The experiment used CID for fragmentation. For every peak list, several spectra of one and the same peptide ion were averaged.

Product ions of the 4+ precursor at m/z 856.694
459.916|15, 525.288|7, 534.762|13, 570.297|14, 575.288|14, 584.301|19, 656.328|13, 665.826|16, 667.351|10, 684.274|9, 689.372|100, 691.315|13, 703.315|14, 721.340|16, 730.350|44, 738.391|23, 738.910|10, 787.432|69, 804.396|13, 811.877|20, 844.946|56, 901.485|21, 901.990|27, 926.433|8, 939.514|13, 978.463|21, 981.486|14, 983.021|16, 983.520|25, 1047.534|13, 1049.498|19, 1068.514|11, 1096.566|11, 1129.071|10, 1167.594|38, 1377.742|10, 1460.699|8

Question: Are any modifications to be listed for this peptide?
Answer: No reportable modification.

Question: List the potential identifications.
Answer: EELQRPLDSVYEYIDPVPIASASIAQVHGAR
Confidence in the match: near certain

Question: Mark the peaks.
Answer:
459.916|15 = y14^3, 525.288|7 = y16^3, 534.762|13 = b9^2, 570.297|14 = ?, 575.288|14 = b10-18^2, 584.301|19 = b10^2, 656.328|13 = b5, 665.826|16 = b11^2, 667.351|10 = y6, 684.274|9 = ?, 689.372|100 = y14^2, 691.315|13 = ?, 703.315|14 = ?, 721.340|16 = b12-18^2, 730.350|44 = b12^2, 738.391|23 = y7, 738.910|10 = y15^2, 787.432|69 = y16^2, 804.396|13 = ?, 811.877|20 = b13^2, 844.946|56 = y17^2, 901.485|21 = y18^2, 901.990|27 = y18^2 13C, 926.433|8 = ?, 939.514|13 = ?, 978.463|21 = ?, 981.486|14 = b8, 983.021|16 = y19^2, 983.520|25 = y19^2 13C, 1047.534|13 = y20^2, 1049.498|19 = ?, 1068.514|11 = b9, 1096.566|11 = y11, 1129.071|10 = b19^2, 1167.594|38 = b10, 1377.742|10 = y14, 1460.699|8 = ?

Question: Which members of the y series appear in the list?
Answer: y6, y7, y11, y14, y15, y16, y17, y18, y19 and y20.

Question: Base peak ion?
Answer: mz=689.372; ion=y14^2; description=the last 14 residues (PIASASIAQVHGAR), charge 2+